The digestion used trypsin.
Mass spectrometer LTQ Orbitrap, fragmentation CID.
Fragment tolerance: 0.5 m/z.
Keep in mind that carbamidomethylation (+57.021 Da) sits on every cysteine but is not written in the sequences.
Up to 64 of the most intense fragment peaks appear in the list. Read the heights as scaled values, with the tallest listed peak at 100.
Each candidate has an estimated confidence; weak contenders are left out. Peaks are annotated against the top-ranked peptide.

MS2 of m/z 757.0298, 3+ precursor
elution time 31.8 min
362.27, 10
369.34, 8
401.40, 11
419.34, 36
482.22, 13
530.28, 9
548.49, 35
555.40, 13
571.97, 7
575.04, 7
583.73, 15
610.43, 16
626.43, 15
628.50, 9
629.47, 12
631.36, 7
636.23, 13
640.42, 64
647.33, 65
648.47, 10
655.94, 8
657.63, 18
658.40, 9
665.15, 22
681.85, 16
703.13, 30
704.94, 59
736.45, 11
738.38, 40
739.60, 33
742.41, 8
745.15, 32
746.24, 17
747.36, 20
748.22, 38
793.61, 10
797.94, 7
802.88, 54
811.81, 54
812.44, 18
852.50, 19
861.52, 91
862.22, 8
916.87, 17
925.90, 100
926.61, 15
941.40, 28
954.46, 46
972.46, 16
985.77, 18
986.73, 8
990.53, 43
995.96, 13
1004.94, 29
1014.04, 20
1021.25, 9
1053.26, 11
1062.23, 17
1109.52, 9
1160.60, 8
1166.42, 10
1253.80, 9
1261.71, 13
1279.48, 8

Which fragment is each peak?
| m/z | ion |
|---|---|
| 362.27 | y(3) |
| 419.34 | y(4) |
| 548.49 | y(5) |
| 647.33 | y(6) |
| 861.52 | y(8) |
| 990.53 | y(9) |
| 1160.60 | y(11) |
| 665.15 | y(13)(2+) |
| 941.40 | b(8) |
| 1109.52 | b(10) |
| 555.40 | b(10)(2+) |
| 1166.42 | b(11) |
| 583.73 | b(11)(2+) |
| 1279.48 | b(12) |
| 640.42 | b(12)(2+) |
| 704.94 | b(13)(2+) |
| 811.81 | b(15)(2+) |
| 925.90 | b(17)(2+) |
| 954.46 | b(18)(2+) |
| 1004.94 | b(19)(2+) |
| 1062.23 | b(20)(2+) |
| 530.28 | y(5)-18 |
| 742.41 | y(7)-18 |
| 571.97 | y(11)-18(2+) |
| 1014.04 | y(19)-18(2+) |
| 575.04 | b(11)-18(2+) |
| 631.36 | b(12)-18(2+) |
| 802.88 | b(15)-18(2+) |
| 995.96 | b(19)-18(2+) |
| 1053.26 | b(20)-18(2+) |
| 648.47 | y(6) iso1 |

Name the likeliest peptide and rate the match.
SHPVEM(+15.99)EDPAGIETIVEGTNK (good)

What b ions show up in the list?
b8, b10, b11, b12, b13, b15, b17, b18, b19 and b20.

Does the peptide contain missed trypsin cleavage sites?
No missed cleavages.

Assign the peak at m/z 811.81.
The ion b(15)(2+) gives the peak at m/z 811.81; it corresponds to the first 15 residues (SHPVEMEDPAGIETI), charge 2+.

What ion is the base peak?
The peak at m/z 925.90 is the ion b(17)(2+), which here means the first 17 residues (SHPVEMEDPAGIETIVE), charge 2+.